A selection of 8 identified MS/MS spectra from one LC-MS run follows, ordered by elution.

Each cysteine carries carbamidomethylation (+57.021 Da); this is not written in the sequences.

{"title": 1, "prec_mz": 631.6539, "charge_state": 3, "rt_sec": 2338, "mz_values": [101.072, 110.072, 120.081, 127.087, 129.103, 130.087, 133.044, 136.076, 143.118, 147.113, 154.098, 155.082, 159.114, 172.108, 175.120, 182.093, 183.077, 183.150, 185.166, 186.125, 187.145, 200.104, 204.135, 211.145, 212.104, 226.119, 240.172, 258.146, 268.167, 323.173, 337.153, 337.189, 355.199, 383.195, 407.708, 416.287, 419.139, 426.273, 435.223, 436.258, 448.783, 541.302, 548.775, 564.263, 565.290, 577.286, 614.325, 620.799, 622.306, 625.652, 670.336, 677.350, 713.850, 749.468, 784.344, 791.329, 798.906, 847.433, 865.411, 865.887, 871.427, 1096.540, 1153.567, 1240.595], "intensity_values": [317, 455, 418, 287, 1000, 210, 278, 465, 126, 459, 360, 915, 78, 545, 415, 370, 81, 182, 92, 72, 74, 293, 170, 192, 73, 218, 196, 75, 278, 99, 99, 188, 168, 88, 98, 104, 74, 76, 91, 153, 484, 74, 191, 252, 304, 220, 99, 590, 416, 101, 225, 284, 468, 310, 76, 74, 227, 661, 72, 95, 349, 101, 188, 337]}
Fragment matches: 147.113 [y1], 204.135 [y2], 435.223 [y5], 564.263 [y6], 677.350 [y7], 407.708 [y8^2], 871.427 [y9], 1096.540 [y11], 548.775 [y11^2], 1153.567 [y12], 577.286 [y12^2], 1240.595 [y13], 620.799 [y13^2], 670.336 [y14^2], 713.850 [y15^2], 798.906 [y17^2], 847.433 [y18^2], 565.290 [y18^3], 200.104 [b2], 129.103 [y1-H2O], 130.087 [y1-NH3], 186.125 [y2-H2O], 182.093 [b2-H2O], 183.077 [b2-NH3], 337.153 [b4-NH3], 865.411 [b19-NH3^2], 101.072 [a1], 172.108 [a2], 625.652 [p-H2O^3], 127.087 [int PG-CO], 155.082 [int PG], 226.119 [int PQ], 258.146 [int GLS], 268.167 [int PGL], 355.199 [int PGLS], 541.302 [int PGLSVS], 110.072 [immonium H]
Candidate peptides: {"QAPGLSVSGPQGHLESGSGK": "confident"}
Cleavages seen: 14 of 19
Protein's organism: Homo sapiens
Neutral mass: 1891.940 Da

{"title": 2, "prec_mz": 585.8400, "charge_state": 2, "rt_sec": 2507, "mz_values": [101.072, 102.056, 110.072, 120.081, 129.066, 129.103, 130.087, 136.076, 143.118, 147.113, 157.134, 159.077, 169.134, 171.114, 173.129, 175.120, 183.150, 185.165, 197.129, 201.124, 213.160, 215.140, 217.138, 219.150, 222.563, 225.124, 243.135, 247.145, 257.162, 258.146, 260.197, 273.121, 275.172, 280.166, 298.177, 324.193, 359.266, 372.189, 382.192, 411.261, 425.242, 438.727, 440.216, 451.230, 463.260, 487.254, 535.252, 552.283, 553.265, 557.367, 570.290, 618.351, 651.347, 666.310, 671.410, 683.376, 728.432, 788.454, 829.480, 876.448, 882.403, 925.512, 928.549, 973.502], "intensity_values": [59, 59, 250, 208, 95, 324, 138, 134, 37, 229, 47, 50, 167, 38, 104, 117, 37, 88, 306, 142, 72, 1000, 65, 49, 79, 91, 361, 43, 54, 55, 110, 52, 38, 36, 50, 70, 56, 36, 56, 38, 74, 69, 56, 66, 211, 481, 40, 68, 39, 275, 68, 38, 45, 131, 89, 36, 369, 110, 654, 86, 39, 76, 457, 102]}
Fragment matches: 147.113 [y1], 260.197 [y2], 359.266 [y3], 557.367 [y5], 671.410 [y6], 728.432 [y7], 829.480 [y8], 928.549 [y9], 243.135 [b2], 129.103 [y1-H2O], 130.087 [y1-NH3], 225.124 [b2-H2O], 324.193 [b3-H2O], 425.242 [b4-H2O], 102.056 [a1], 215.140 [a2], 159.077 [int TG], 173.129 [int VT-CO], 185.165 [int IV-CO], 201.124 [int VT], 213.160 [int IV], 258.146 [int VTG], 273.121 [int TGN], 280.166 [int PTV-H2O], 298.177 [int PTV], 372.189 [int VTGN], 411.261 [int PTVI]
Candidate peptides: {"EIVTGNPTVIK": "confident"}
Cleavages seen: 8 of 10
Protein's organism: Homo sapiens
Neutral mass: 1169.665 Da
Likely interfering peptide: LMHGILTEQK, charge 2, m/z 585.32; its peaks: 275.172 [y2], 382.192 [b3], 618.351 [y5], 788.454 [y7], 925.512 [y8]

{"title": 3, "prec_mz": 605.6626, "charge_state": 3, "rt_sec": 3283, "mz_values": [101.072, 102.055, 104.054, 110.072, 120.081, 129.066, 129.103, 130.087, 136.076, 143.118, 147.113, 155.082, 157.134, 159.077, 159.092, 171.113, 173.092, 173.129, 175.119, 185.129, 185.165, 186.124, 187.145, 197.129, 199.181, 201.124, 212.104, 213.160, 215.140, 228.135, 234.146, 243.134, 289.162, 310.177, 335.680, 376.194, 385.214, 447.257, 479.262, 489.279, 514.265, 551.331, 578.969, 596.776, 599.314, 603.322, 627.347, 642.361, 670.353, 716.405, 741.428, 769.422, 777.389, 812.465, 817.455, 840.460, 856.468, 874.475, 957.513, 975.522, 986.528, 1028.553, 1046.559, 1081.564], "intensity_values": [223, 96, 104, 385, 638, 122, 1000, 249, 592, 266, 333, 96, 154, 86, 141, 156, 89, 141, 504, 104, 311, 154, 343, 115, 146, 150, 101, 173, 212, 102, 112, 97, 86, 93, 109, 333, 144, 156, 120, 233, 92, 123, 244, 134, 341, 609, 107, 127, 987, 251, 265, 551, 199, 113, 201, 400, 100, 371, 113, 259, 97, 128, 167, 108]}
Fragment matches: 175.119 [y1], 289.162 [y2], 376.194 [y3], 489.279 [y4], 603.322 [y5], 716.405 [y6], 817.455 [y7], 874.475 [y8], 975.522 [y9], 1046.559 [y10], 599.314 [b5], 670.353 [b6], 335.680 [b6^2], 769.422 [b7], 385.214 [b7^2], 840.460 [b8], 856.468 [y8-H2O], 957.513 [y9-H2O], 479.262 [y9-H2O^2], 1028.553 [y10-H2O], 1081.564 [b11-H2O], 642.361 [a6], 741.428 [a7], 812.465 [a8], 143.118 [int AV-CO], 155.082 [int AT-H2O], 157.134 [int AL-CO], 159.077 [int TG], 171.113 [int AV], 173.092 [int AT], 173.129 [int LS-CO], 185.129 [int AL], 187.145 [int TL-CO], 197.129 [int TL-H2O], 201.124 [int LS], 215.140 [int TL], 228.135 [int LN], 243.134 [int LE], 102.055 [immonium E]
Candidate peptides: {"RALEEAVATGTLNLSNR": "confident"}
Cleavages seen: 12 of 16
Protein's organism: Homo sapiens
Neutral mass: 1813.966 Da

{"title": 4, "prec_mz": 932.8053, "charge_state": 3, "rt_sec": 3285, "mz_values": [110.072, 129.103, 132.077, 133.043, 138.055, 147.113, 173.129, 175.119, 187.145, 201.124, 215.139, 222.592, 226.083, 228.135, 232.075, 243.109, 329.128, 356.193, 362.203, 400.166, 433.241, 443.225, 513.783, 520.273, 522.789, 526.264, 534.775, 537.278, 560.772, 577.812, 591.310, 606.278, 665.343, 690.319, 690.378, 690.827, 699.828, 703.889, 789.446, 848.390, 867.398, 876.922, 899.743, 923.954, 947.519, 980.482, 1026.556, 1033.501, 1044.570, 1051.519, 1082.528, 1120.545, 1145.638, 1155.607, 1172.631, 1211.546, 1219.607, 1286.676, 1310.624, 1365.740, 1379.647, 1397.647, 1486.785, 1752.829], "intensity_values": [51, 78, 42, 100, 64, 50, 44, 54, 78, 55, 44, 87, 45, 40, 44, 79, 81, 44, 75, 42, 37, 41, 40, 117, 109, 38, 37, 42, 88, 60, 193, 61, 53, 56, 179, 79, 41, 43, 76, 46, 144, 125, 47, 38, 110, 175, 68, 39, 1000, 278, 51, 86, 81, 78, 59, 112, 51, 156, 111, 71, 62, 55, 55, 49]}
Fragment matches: 147.113 [y1], 362.203 [y3], 433.241 [y4], 520.273 [y5], 591.310 [y6], 690.378 [y7], 789.446 [y8], 947.519 [y10], 1044.570 [y11], 522.789 [y11^2], 1172.631 [y12], 1286.676 [y13], 1486.785 [y15], 215.139 [b2], 537.278 [b5], 665.343 [b6], 867.398 [b8], 980.482 [b9], 1051.519 [b10], 526.264 [b10^2], 1211.546 [b11], 606.278 [b11^2], 1310.624 [b12], 1397.647 [b13], 1752.829 [b16], 876.922 [b16^2], 129.103 [y1-H2O], 1026.556 [y11-H2O], 513.783 [y11-H2O^2], 1155.607 [y12-NH3], 577.812 [y12-H2O^2], 1033.501 [b10-H2O], 1379.647 [b13-H2O], 690.319 [b13-H2O^2], 187.145 [a2], 173.129 [int SL-CO], 201.124 [int SL], 228.135 [int IN], 232.075 [int AC], 243.109 [int NQ], 356.193 [int LNQ], 443.225 [int SLNQ], 110.072 [immonium H], 133.043 [immonium C(cam)], 690.827 [b13-H2O^2+i]
Candidate peptides: {"TINAHQSDIACVSLNQPGTVVASASQK": "confident"}
Cleavages seen: 20 of 26
Protein's organism: Homo sapiens
Neutral mass: 2795.394 Da

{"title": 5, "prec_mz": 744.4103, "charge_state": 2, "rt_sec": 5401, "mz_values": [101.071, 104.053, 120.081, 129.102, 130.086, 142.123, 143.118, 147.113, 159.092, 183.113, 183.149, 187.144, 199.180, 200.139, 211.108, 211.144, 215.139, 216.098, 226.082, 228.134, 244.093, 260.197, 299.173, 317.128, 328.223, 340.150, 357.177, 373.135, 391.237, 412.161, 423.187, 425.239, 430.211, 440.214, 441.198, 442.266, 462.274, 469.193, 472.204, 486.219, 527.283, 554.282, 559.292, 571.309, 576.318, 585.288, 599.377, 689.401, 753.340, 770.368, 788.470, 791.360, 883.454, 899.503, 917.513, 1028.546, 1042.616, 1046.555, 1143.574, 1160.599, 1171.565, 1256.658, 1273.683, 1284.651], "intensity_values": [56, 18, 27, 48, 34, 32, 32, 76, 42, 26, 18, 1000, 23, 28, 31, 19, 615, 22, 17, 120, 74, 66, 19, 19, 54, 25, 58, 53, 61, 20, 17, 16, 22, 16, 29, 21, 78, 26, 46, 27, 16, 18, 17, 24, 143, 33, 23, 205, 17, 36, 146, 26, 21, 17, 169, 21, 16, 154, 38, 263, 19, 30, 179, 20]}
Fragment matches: 147.113 [y1], 260.197 [y2], 391.237 [y3], 462.274 [y4], 576.318 [y5], 689.401 [y6], 788.470 [y7], 917.513 [y8], 1046.555 [y9], 1160.599 [y10], 1273.683 [y11], 215.139 [b2], 328.223 [b3], 442.266 [b4], 571.309 [b5], 129.102 [y1-H2O], 130.086 [y1-NH3], 559.292 [y5-NH3], 899.503 [y8-H2O], 1028.546 [y9-H2O], 1143.574 [y10-NH3], 1256.658 [y11-NH3], 425.239 [b4-NH3], 554.282 [b5-NH3], 187.144 [a2], 200.139 [int IN-CO], 216.098 [int NE-CO], 226.082 [int NE-H2O], 228.134 [int IN], 244.093 [int NE], 299.173 [int LNA], 317.128 [int NAM], 357.177 [int INE], 373.135 [int NEE], 430.211 [int LNAM], 472.204 [int NEEV], 486.219 [int INEE], 104.053 [immonium M]
Candidate peptides: {"TIINEEVLNAMLK": "confident"}
Cleavages seen: 11 of 12
Protein's organism: Homo sapiens
Neutral mass: 1486.806 Da

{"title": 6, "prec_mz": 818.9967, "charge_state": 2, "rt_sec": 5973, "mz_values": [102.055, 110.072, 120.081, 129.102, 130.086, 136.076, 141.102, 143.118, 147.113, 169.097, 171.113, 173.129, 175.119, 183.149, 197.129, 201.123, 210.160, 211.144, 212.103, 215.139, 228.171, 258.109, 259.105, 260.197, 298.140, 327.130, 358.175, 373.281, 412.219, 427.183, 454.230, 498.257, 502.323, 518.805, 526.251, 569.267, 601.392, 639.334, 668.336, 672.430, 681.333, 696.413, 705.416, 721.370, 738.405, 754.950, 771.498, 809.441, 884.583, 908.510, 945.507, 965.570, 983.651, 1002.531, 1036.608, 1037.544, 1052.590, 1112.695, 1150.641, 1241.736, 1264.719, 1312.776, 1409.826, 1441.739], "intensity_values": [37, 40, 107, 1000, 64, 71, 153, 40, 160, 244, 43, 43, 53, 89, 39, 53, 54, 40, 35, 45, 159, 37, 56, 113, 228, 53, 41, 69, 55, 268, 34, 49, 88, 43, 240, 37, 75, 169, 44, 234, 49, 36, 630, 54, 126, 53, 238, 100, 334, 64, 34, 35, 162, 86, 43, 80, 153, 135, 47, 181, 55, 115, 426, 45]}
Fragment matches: 147.113 [y1], 260.197 [y2], 373.281 [y3], 502.323 [y4], 601.392 [y5], 672.430 [y6], 771.498 [y7], 884.583 [y8], 983.651 [y9], 1112.695 [y10], 1241.736 [y11], 1312.776 [y12], 1409.826 [y13], 705.416 [y13^2], 754.950 [y14^2], 228.171 [b2], 965.570 [b9], 1036.608 [b10], 518.805 [b10^2], 1264.719 [b12], 129.102 [y1-H2O], 130.086 [y1-NH3], 696.413 [y13-H2O^2], 210.160 [b2-H2O], 211.144 [b2-NH3], 141.102 [int PA-CO], 143.118 [int VA-CO], 169.097 [int PA], 171.113 [int VA], 197.129 [int VP], 298.140 [int PAE], 427.183 [int PAEE], 526.251 [int PAEEV], 639.334 [int PAEEVL], 102.055 [immonium E]
Candidate peptides: {"KVPAEEVLVAVELLK": "confident"}
Cleavages seen: 14 of 14
Protein's organism: Homo sapiens
Neutral mass: 1635.979 Da

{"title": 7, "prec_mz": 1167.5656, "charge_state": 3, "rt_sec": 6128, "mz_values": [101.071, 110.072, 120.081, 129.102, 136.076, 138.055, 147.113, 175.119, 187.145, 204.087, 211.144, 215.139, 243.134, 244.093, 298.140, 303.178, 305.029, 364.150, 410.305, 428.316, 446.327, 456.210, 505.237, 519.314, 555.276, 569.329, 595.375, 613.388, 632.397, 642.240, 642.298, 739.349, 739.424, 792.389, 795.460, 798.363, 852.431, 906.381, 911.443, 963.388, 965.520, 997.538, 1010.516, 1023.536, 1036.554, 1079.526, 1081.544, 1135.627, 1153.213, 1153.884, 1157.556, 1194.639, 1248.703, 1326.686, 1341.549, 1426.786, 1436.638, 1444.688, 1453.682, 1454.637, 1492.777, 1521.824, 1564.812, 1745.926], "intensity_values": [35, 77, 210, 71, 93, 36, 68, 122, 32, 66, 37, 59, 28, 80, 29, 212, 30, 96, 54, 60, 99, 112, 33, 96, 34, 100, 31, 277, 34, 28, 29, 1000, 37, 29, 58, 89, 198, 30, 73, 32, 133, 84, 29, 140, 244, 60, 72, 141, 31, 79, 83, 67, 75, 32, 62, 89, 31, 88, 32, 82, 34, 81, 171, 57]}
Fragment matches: 175.119 [y1], 303.178 [y2], 505.237 [y4], 642.298 [y5], 739.349 [y6], 852.431 [y7], 965.520 [y8], 1036.554 [y9], 1135.627 [y10], 1248.703 [y11], 1023.536 [y18^2], 187.145 [int IT-CO], 211.144 [int IP], 215.139 [int IT], 243.134 [int EL], 244.093 [int NE], 456.210 [int PTEQ], 555.276 [int PTEQV], 101.071 [immonium Q], 110.072 [immonium H], 136.076 [immonium Y]
Candidate peptides: {"SITCLTCQGTGYIPTEQVNELVALIPHSDQR": "fairly confident"}
Cleavages seen: 11 of 30
Protein's organism: Homo sapiens
Neutral mass: 3499.675 Da

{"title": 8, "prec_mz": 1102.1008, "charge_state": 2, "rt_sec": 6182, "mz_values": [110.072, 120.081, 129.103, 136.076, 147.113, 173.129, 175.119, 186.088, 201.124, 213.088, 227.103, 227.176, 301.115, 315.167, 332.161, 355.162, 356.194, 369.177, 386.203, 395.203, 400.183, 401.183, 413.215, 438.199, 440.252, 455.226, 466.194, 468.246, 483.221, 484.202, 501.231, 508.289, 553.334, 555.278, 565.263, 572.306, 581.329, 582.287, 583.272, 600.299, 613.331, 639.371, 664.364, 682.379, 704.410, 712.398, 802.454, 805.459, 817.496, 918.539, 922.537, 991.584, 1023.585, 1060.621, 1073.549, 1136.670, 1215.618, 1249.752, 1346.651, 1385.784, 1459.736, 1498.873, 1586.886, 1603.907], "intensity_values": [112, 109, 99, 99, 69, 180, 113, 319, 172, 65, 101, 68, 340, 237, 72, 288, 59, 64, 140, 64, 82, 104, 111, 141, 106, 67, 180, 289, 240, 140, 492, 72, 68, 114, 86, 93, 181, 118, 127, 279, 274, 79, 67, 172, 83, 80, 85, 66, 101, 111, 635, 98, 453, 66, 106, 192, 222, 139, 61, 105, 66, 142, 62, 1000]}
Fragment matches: 356.194 [y3], 413.215 [y4], 613.331 [y6], 712.398 [y7], 922.537 [y9], 1023.585 [y10], 1136.670 [y11], 1249.752 [y12], 1603.907 [y15], 802.454 [y15^2], 201.124 [b2], 315.167 [b3], 386.203 [b4], 501.231 [b5], 600.299 [b6], 395.203 [y4-H2O], 508.289 [y5-H2O], 1586.886 [y15-NH3], 369.177 [b4-NH3], 483.221 [b5-H2O], 484.202 [b5-NH3], 582.287 [b6-H2O], 583.272 [b6-NH3], 173.129 [a2], 572.306 [a6], 186.088 [int NA], 227.103 [int PE], 227.176 [int LI], 301.115 [int NAD], 355.162 [int PEQ], 400.183 [int NADV], 468.246 [int PEQL], 581.329 [int PEQLI], 682.379 [int PEQLIT], 110.072 [immonium H]
Candidate peptides: {"SLNADVPEQLITPLVSLGHIS": "confident"}
Cleavages seen: 13 of 20
Protein's organism: Homo sapiens
Neutral mass: 2202.187 Da

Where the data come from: Biological source: Homo sapiens. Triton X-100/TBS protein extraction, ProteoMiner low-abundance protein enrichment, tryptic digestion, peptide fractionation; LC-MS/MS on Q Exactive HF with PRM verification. The sample: material: bladder tissue; method: LC-MS/MS, Q Exactive HF. Precursors were fragmented using HCD.